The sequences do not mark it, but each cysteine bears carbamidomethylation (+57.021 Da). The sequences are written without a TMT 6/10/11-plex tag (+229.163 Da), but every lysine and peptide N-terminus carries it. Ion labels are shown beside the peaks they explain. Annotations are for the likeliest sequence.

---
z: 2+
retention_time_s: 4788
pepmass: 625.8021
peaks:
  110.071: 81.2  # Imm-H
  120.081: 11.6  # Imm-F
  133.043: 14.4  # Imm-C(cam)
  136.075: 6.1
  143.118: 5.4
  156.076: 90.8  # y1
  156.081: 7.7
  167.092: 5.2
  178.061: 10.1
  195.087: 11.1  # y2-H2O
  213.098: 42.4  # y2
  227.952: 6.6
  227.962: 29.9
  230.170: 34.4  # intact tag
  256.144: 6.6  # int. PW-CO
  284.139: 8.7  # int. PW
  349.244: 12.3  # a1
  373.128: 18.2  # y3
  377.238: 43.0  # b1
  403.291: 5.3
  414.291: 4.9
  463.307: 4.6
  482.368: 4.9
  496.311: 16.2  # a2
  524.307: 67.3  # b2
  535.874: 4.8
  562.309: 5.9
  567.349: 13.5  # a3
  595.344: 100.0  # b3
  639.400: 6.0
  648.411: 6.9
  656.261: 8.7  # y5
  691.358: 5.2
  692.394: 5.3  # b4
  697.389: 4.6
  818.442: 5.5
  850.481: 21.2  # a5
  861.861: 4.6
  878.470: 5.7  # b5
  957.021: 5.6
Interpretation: FFAPWCGH
Estimated probability: 99%
Other contenders: nothing close
Molecular formula: C58[13C]4H80N13[15N]O12S
Calculated monoisotopic mass: 1249.5905 Da
Precursor mass error: -0.7 ppm
Share of listed intensity explained: 81%
Order not shown by the fragments: none

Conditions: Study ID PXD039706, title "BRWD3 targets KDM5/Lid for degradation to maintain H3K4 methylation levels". The sample originates from Drosophila melanogaster. Sample conditions: material: embryos; time: 18-24 h after egg laying; extract: anti-HA immunoprecipitation; mixed conditions: BRWD3-HA IP and Oregon-R control IP, 3 replicates each. Protein digestion was performed with trypsin. Instrument: Orbitrap Fusion; fragmentation: HCD.